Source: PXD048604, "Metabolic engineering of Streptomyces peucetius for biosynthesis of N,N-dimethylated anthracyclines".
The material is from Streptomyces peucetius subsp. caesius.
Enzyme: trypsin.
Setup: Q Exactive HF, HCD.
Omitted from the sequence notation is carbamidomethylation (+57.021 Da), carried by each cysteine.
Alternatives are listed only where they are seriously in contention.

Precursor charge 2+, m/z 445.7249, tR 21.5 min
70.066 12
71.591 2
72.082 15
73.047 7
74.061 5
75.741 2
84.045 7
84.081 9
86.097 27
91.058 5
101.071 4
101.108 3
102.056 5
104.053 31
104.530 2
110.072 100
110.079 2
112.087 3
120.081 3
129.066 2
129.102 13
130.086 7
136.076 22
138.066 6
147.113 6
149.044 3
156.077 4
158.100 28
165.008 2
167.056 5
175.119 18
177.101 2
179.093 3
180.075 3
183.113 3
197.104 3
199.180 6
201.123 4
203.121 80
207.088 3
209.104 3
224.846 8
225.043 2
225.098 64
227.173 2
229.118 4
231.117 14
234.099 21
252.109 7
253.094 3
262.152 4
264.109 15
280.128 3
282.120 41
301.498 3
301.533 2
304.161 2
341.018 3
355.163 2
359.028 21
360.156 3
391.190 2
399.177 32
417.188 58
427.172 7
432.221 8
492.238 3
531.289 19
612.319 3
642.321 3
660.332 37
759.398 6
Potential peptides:
* MVEVQER, probability 99%
Modifications: none
Calculated monoisotopic mass: 889.4328 Da
Matched intensity: 29%
From protein: UTP--glucose-1-phosphate uridylyltransferase (galU, A0ABY6I6N6)
Position in protein: 149-155
Organism: Streptomyces peucetius
Neutral mass: 889.435 Da
Residues whose order the peaks leave open: none
Labelled peaks:
imm(V): 72.082
imm(E-H2O): 84.045
imm(Q): 101.071
imm(E): 102.056
imm(M): 104.053
imm(R-NH3): 112.087
y1+: 175.119
a2+: 203.121
b2+: 231.117
y2+: 304.161
b3+: 360.156
y3+: 432.221
y4+: 531.289
y5-H2O+: 642.321
y5+: 660.332
y6+: 759.398